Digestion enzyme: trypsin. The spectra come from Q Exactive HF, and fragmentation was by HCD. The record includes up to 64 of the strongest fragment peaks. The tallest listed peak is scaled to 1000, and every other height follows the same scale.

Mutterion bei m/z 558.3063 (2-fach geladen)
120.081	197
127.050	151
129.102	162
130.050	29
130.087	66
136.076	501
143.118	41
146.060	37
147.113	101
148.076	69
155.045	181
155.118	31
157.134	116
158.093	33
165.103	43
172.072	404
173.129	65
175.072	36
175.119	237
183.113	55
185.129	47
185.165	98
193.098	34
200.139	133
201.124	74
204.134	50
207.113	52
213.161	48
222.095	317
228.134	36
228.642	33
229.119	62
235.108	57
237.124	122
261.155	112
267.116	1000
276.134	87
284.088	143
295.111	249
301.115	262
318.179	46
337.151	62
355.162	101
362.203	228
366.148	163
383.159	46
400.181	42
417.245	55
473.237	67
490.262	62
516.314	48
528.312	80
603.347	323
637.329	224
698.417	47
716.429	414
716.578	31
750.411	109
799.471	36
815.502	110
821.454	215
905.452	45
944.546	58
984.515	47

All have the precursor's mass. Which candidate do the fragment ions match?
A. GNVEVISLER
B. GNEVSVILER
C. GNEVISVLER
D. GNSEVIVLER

C

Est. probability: 99%
Peak identities: y1 175.119 | y3 417.245 | y4 516.314 | y5 603.347 | y6 716.429 | y7 815.502 | y8 944.546 | b2 172.072 | b3 301.115 | b4 400.181 | y1-NH3 158.093 | y6-H2O 698.417 | b2-NH3 155.045 | b3-NH3 284.088 | b4-NH3 383.159
Probably co-isolated: MYAIFQTGGK, charge 2, m/z 558.28; its peaks: y1 147.113 | y2 204.134 | y3 261.155 | b2 295.111 | y4 362.203 | b3 366.148 | y5 490.262 | y6 637.329 | y7 750.411 | y8 821.454 | y9 984.515